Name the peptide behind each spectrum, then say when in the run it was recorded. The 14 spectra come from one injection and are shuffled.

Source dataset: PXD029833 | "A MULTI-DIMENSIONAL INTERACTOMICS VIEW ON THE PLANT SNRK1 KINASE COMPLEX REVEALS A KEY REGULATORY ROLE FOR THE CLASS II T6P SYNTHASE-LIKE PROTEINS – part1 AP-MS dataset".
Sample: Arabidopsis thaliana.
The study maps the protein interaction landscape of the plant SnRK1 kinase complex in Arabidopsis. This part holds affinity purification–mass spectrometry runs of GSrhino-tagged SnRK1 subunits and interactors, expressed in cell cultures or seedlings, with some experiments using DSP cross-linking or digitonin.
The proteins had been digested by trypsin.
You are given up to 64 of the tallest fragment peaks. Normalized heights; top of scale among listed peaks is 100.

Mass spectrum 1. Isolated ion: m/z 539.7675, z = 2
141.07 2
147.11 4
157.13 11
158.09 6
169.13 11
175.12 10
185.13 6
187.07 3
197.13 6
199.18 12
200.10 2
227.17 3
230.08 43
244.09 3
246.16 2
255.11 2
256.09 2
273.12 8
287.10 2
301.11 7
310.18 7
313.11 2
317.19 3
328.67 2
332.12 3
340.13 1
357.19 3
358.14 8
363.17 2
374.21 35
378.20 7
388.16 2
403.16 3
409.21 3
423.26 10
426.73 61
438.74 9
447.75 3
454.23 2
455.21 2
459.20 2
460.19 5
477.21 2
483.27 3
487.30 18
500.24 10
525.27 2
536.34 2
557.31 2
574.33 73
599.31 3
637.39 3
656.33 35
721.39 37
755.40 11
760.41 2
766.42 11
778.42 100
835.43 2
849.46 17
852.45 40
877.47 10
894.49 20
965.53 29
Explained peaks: 778.42 (y8), 574.33 (y6), 230.08 (b3), 721.39 (y7), 374.21 (y4), 487.30 (y5), 849.46 (y9), 175.12 (y1), 273.12 (a4), 358.14 (b5), 301.11 (b4), 158.09 (y1-NH3), 244.09 (internal-GDA), 357.19 (y4-NH3), 317.19 (y3), 187.07 (internal-DA), 760.41 (y8-H2O), 557.31 (y6-NH3), 200.10 (internal-GAA), 246.16 (y2), 340.13 (b5-H2O)
Shortlist:
1. GGDAGFSIGAAR [0.99]
Likely also present: ILPVGVHMGR, 2+, precursor 539.81. Ions: 227.17 (b2), 500.24 (y4), 656.33 (y6), 755.40 (y7), 852.45 (y8), 965.53 (y9)
RT: 27.1 min

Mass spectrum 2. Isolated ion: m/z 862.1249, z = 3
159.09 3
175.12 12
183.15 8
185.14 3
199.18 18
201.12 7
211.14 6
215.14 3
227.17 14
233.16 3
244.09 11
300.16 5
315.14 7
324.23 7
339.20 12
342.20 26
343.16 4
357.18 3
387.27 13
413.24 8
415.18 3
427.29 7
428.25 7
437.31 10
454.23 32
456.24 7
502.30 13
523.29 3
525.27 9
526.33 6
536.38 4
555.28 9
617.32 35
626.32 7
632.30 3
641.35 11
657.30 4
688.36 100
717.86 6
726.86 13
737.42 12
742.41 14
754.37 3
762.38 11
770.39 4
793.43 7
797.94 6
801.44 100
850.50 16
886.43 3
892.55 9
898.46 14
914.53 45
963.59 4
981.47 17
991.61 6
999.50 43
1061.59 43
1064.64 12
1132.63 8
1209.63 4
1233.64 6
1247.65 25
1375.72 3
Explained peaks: 688.36 (y6), 801.44 (y7), 914.53 (y8), 999.50 (b9), 1061.59 (y9), 617.32 (y5), 454.23 (internal-PLQD), 342.20 (b3), 1247.65 (y11), 199.18 (a2), 981.47 (b9-H2O), 898.46 (b8), 227.17 (b2), 502.30 (y4), 387.27 (y3), 339.20 (internal-PLQ), 175.12 (y1), 641.35 (b6), 244.09 (internal-QD), 525.27 (internal-PLQDA), 1132.63 (y10), 183.15 (internal-PL-CO), 413.24 (internal-LDIA), 793.43 (y14^2), 526.33 (b5), 211.14 (internal-PL), 300.16 (y5-H2O^2), 770.39 (b7), 1209.63 (b11), 415.18 (internal-DIAD), 1375.72 (y12), 357.18 (internal-LQD)
Shortlist:
1. LLDIADEQTPLQDAFLLADDVLR [0.99]
RT: 38.6 min

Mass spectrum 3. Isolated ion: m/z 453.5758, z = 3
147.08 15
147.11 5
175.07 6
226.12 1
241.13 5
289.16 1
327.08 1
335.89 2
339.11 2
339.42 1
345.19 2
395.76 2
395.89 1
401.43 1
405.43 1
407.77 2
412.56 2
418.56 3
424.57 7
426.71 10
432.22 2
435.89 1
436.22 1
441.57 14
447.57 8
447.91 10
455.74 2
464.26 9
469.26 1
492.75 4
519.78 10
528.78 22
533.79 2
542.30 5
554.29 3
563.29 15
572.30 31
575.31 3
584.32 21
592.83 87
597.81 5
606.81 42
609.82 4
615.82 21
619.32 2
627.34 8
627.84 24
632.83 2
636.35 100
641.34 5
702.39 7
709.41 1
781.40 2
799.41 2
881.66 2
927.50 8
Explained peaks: 636.35 (y11^2), 592.83 (y10^2), 606.81 (b11^2), 627.84 (y11-NH3^2), 584.32 (y10-NH3^2), 147.08 (a2), 447.91 (prec-NH3^3), 464.26 (y8^2), 447.57 (prec-H2O^3), 927.50 (y8), 627.34 (y11-H2O^2), 702.39 (y6), 424.57 (y11^3), 175.07 (b2), 542.30 (y9^2), 147.11 (y1), 597.81 (b11-H2O^2), 492.75 (b9^2), 432.22 (b4), 533.79 (y9-NH3^2), 455.74 (y8-NH3^2), 345.19 (internal-STR), 226.12 (internal-PQ)
Shortlist:
1. SSTRPQGNRLDK [0.99]
RT: 19.3 min

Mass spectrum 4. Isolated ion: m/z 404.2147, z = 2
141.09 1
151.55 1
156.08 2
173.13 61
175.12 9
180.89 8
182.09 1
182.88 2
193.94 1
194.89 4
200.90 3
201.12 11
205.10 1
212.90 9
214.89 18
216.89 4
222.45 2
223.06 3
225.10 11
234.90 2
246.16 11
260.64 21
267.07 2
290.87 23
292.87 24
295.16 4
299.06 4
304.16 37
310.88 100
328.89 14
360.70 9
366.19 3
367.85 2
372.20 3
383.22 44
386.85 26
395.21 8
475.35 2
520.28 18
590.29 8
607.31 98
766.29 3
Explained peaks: 607.31 (y5), 173.13 (a2), 383.22 (y3), 304.16 (y5^2), 260.64 (y4^2), 520.28 (y4), 246.16 (y2), 225.10 (internal-SH), 201.12 (b2), 360.70 (y6^2), 175.12 (y1), 395.21 (prec-H2O^2), 590.29 (y5-NH3), 366.19 (y3-NH3)
Shortlist:
1. SISHHAR [0.99]
RT: 17.3 min

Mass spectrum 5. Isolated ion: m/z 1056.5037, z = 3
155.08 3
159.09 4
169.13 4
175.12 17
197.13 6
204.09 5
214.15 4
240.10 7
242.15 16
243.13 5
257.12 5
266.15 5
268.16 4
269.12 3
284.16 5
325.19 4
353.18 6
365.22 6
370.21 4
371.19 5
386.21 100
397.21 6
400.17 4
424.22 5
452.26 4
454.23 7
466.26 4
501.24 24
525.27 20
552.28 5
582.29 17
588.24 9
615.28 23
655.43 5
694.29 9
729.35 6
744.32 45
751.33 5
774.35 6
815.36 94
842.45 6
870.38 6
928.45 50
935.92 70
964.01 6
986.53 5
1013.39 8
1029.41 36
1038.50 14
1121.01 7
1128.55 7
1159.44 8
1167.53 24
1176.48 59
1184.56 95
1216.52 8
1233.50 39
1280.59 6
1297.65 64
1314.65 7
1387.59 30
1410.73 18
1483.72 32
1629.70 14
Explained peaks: 386.21 (y3), 1184.56 (y10), 815.36 (y7), 1297.65 (y11), 1176.48 (b10), 928.45 (y8), 744.32 (y6), 1233.50 (b11), 1029.41 (b9), 1387.59 (b13), 1167.53 (y10-NH3), 501.24 (y4), 615.28 (y5), 525.27 (internal-PGLEQ), 1410.73 (y12), 175.12 (y1), 242.15 (internal-QL), 1629.70 (b15), 1038.50 (y9-H2O), 588.24 (internal-PGNFGD), 1159.44 (b10-NH3), 397.21 (internal-PGLE), 353.18 (internal-LEQ-H2O), 371.19 (internal-LEQ), 257.12 (internal-QQ), 243.13 (internal-LE), 268.16 (internal-PGL), 370.21 (internal-IQQ), 214.15 (internal-QL-CO), 325.19 (internal-GPGL), 400.17 (b4), 269.12 (internal-PGN), 155.08 (internal-PG)
Shortlist:
1. MPGNFGDYFFGPGLEQLIQQLAENDPNR [0.98]
RT: 38.7 min

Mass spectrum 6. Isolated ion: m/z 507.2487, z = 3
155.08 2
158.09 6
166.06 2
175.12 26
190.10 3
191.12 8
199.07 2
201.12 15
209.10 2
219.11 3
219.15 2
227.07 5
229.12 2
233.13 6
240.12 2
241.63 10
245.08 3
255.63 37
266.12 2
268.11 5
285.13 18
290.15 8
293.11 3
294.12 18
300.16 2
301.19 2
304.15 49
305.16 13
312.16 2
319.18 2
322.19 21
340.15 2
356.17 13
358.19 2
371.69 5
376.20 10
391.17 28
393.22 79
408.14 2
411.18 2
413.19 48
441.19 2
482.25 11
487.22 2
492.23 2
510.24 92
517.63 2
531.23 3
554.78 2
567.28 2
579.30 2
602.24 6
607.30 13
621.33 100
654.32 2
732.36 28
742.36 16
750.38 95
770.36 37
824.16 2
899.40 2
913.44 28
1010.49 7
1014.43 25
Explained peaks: 621.33 (y5), 750.38 (y6), 510.24 (b5), 393.22 (y3), 304.15 (b6^2), 413.19 (b4), 255.63 (b5^2), 770.36 (b7), 732.36 (y6-H2O), 913.44 (y7), 175.12 (y1), 1014.43 (b9), 322.19 (y2), 285.13 (b2), 742.36 (a7), 201.12 (internal-DI-CO), 356.17 (b3), 607.30 (b6), 305.16 (y2-NH3), 482.25 (a5), 376.20 (y3-NH3), 191.12 (internal-AF-CO), 1010.49 (y8), 602.24 (internal-PPYED), 158.09 (y1-NH3), 245.08 (internal-ED), 219.11 (internal-AF), 293.11 (internal-YE), 408.14 (internal-YED), 899.40 (b8), 492.23 (b5-H2O), 300.16 (internal-DIA), 266.12 (internal-HAG), 209.10 (internal-HA), 487.22 (internal-PPYE), 229.12 (internal-DI), 579.30 (a6), 155.08 (internal-GP)
Shortlist:
1. FHAGPPYEDIAFR [0.99]
RT: 29.7 min

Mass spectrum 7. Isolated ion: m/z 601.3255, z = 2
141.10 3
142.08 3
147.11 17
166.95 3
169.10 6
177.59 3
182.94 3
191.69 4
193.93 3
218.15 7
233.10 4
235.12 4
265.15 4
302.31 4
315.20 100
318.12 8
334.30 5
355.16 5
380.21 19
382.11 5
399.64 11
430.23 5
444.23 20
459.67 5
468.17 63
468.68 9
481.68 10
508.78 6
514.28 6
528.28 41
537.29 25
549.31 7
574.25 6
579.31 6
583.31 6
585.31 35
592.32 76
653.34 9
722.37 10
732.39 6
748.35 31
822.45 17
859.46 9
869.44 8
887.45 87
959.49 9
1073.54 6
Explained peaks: 315.20 (y3), 887.45 (b9), 592.32 (prec-H2O^2), 528.28 (b11^2), 537.29 (y11^2), 444.23 (b9^2), 380.21 (b4), 147.11 (y1), 822.45 (y8), 653.34 (b7), 859.46 (a9), 869.44 (b9-H2O), 218.15 (y2), 549.31 (y5), 1073.54 (y11), 169.10 (b2-NH3), 732.39 (b8-H2O), 235.12 (internal-PH)
Shortlist:
1. KGGHTATPHPAK [0.99]
RT: 17.9 min

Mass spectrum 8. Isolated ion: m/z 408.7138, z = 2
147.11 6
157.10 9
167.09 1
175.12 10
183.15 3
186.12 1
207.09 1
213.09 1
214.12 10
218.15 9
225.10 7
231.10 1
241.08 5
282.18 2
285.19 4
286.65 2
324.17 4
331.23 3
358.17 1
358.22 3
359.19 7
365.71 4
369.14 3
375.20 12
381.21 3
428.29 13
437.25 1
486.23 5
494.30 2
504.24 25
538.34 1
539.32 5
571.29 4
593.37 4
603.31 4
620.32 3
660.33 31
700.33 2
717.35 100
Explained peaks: 717.35 (y7), 660.33 (y6), 504.24 (y4), 375.20 (y3), 214.12 (b3), 175.12 (y1), 157.10 (b2), 486.23 (y4-H2O), 603.31 (y5), 700.33 (y7-NH3), 358.17 (y3-NH3), 186.12 (a3)
Shortlist:
1. VGGVEAER [0.99]
RT: 21.1 min

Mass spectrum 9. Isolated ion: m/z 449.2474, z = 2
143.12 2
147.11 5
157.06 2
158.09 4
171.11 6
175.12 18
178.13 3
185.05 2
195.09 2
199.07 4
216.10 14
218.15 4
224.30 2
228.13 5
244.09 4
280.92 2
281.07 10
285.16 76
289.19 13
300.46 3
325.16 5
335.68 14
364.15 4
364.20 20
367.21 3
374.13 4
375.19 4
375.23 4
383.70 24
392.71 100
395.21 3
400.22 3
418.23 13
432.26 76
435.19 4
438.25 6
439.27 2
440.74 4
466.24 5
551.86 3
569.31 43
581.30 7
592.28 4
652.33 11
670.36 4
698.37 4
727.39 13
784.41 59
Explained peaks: 392.71 (y8^2), 432.26 (y4), 285.16 (y5^2), 784.41 (y8), 569.31 (y5), 383.70 (y8-H2O^2), 364.20 (y7^2), 175.12 (y1), 335.68 (y6^2), 216.10 (internal-GGT), 727.39 (y7), 438.25 (a5), 171.11 (b2), 228.13 (b3), 466.24 (b5), 375.23 (y3), 670.36 (y6), 158.09 (y1-NH3), 592.28 (b7-H2O), 395.21 (internal-HGSL), 195.09 (internal-HG), 143.12 (a2)
Shortlist:
1. LGGTHGSLR [0.99]
Likely also present: NEAYEAAK, 2+, precursor 448.21. Ions: 147.11 (y1), 218.15 (y2), 244.09 (b2), 289.19 (y3), 418.23 (y4), 581.30 (y5), 652.33 (y6)
RT: 20.5 min

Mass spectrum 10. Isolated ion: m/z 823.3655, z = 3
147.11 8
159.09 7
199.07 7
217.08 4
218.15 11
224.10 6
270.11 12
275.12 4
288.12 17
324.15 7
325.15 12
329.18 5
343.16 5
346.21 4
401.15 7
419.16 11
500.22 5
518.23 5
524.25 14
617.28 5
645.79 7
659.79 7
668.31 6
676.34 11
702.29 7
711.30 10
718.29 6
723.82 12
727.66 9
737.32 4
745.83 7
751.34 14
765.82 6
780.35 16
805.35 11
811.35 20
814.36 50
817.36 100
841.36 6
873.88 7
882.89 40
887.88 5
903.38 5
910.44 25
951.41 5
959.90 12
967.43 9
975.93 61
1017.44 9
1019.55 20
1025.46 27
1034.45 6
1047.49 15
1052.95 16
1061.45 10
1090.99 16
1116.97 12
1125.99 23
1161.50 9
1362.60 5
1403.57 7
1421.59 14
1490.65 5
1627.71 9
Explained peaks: 817.36 (prec-H2O^3), 975.93 (y16^2), 814.36 (y14^2), 882.89 (y15^2), 1025.46 (y17^2), 910.44 (y8), 288.12 (b3), 1090.99 (y18^2), 780.35 (y20^3), 1047.49 (y9), 1421.59 (b12), 524.25 (y9^2), 751.34 (y19^3), 1116.97 (b19-H2O^2), 270.11 (b3-H2O), 959.90 (b17-H2O^2), 218.15 (y2), 419.16 (b4), 676.34 (y6), 711.30 (b12^2), 727.66 (y18^3), 1627.71 (y14), 147.11 (y1), 873.88 (y15-H2O^2), 159.09 (immonium W), 745.83 (y13^2), 199.07 (b2-H2O), 1403.57 (b12-H2O), 324.15 (internal-WH), 401.15 (b4-H2O), 702.29 (b12-H2O^2), 841.36 (b7), 329.18 (y3-NH3), 500.22 (b5-H2O), 518.23 (b5), 1490.65 (y13), 617.28 (y11^2), 1362.60 (y12), 887.88 (b15-H2O^2), 275.12 (internal-HH), 737.32 (y13-NH3^2), 346.21 (y3), 217.08 (b2)
Shortlist:
1. ESAMVWHHQEADHSFGSWQAK [0.99]
RT: 26.9 min

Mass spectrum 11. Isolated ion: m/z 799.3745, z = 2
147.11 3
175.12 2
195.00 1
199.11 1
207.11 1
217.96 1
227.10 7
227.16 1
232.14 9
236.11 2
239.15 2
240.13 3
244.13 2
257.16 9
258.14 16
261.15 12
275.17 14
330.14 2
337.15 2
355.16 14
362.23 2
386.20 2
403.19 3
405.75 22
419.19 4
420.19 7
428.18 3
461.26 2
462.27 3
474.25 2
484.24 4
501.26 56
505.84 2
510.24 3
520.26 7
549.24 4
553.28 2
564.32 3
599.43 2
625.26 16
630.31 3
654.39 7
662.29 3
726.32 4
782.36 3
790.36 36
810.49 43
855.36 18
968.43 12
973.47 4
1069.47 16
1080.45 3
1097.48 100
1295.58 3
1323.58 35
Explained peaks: 1097.48 (b9), 501.26 (y4), 790.36 (prec-H2O^2), 1323.58 (b11), 855.36 (b7), 625.26 (b5), 258.14 (y2-NH3), 275.17 (y2), 355.16 (internal-PEQ), 968.43 (b8), 257.16 (y2-H2O), 227.10 (internal-EP), 549.24 (b9^2), 973.47 (y8), 726.32 (b6), 484.24 (y4-NH3), 662.29 (b11^2), 428.18 (b7^2), 510.24 (b4), 1080.45 (b9-NH3), 1295.58 (a11), 630.31 (y5), 147.11 (y1), 337.15 (internal-PEQ-H2O), 386.20 (y3-H2O), 199.11 (internal-EP-CO)
Shortlist:
1. RSHEDTEIEPEQK [0.99]
RT: 20.6 min

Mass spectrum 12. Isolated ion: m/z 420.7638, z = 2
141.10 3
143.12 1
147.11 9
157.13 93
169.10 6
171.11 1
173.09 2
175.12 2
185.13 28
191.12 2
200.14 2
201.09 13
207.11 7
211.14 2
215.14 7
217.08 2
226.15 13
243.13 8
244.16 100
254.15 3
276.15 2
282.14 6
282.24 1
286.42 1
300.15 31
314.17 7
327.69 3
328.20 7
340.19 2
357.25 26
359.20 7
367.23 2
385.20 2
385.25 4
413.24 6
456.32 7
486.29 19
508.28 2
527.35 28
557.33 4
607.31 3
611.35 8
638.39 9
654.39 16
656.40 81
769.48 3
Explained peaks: 244.16 (y2), 157.13 (a2), 656.40 (y6), 300.15 (internal-EAV), 185.13 (b2), 527.35 (y5), 357.25 (y3), 201.09 (internal-EA), 226.15 (y2-H2O), 147.11 (y1), 638.39 (y6-H2O), 243.13 (internal-IE), 456.32 (y4), 314.17 (b3), 215.14 (internal-IE-CO), 282.14 (internal-EAV-H2O), 413.24 (internal-IEAV), 385.25 (y7^2), 769.48 (y7), 211.14 (internal-LP), 173.09 (internal-EA-CO), 385.20 (b4), 171.11 (internal-AV), 143.12 (internal-AV-CO)
Shortlist:
1. AIEAVLPK [0.90]
RT: 27.9 min

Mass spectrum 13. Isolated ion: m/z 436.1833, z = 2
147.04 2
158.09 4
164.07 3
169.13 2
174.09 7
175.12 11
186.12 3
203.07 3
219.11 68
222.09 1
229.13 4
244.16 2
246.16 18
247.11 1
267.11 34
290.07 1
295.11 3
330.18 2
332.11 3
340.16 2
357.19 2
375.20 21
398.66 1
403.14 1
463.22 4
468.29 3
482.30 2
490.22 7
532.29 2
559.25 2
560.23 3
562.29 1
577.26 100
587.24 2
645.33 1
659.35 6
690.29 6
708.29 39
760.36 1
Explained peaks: 577.26 (y5), 708.29 (y6), 267.11 (a2), 375.20 (y3), 246.16 (y2), 175.12 (y1), 490.22 (y4), 690.29 (y6-H2O), 158.09 (y1-NH3), 229.13 (y2-NH3), 203.07 (internal-SD), 332.11 (internal-SDE), 560.23 (y5-NH3), 295.11 (b2), 357.19 (y3-H2O), 559.25 (y5-H2O), 403.14 (internal-SDEA)
Shortlist:
1. YMSDEAR [0.99]
RT: 21.0 min

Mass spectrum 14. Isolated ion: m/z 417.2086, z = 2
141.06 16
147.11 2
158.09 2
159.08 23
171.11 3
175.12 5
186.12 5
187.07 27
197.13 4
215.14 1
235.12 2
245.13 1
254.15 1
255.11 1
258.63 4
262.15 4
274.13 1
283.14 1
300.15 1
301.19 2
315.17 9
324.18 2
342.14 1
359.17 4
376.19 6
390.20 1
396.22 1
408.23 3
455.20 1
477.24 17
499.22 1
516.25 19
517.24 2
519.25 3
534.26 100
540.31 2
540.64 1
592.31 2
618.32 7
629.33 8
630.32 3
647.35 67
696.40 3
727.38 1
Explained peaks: 534.26 (y5), 647.35 (y6), 187.07 (b2), 159.08 (a2), 516.25 (y5-H2O), 477.24 (y4), 315.17 (y6-H2O^2), 629.33 (y6-H2O), 376.19 (y3), 175.12 (y1), 262.15 (y2), 258.63 (y5-H2O^2), 359.17 (y3-NH3), 171.11 (internal-LG), 630.32 (y6-NH3), 517.24 (y5-NH3), 158.09 (y1-NH3), 324.18 (y6^2), 300.15 (b3), 245.13 (y2-NH3)
Shortlist:
1. GELGTNSR [0.99]
RT: 20.4 min